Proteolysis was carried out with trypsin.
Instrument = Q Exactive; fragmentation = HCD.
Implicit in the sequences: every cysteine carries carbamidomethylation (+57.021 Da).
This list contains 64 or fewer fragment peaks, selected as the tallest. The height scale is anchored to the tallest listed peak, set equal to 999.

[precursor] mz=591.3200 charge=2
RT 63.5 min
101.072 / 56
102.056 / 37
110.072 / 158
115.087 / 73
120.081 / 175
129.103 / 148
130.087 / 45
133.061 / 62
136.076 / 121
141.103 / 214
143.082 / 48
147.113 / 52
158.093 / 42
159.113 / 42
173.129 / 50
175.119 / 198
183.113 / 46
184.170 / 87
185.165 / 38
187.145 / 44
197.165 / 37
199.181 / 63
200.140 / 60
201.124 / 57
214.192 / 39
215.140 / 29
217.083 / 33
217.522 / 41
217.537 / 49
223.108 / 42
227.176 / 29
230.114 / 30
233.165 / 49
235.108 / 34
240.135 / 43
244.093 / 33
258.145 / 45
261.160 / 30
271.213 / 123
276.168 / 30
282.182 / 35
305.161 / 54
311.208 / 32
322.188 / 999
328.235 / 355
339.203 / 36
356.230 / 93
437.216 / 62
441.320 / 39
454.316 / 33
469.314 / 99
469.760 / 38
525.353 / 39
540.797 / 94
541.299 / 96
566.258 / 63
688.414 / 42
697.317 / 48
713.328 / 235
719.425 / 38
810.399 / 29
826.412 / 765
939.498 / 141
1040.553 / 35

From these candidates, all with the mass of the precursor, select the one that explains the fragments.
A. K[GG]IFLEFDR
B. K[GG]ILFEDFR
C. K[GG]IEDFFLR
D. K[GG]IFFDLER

B, namely K[GG]ILFEDFR. Ion types: b and y; matched: 6 for A, 9 for B, 4 for C and 4 for D.

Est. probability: 99%
Peaks accounted for: 102.056 (imm. E), 120.081 (imm. F), 158.093 (y1-NH3), 175.119 (y1), 199.181 (internal-IL-CO), 227.176 (internal-IL), 233.165 (internal-LF-CO), 261.160 (internal-LF), 305.161 (y2-NH3), 322.188 (y2), 328.235 (a2), 339.203 (b2-NH3), 356.230 (b2), 437.216 (y3), 441.320 (a3), 469.314 (b3), 566.258 (y4), 713.328 (y5), 826.412 (y6), 939.498 (y7)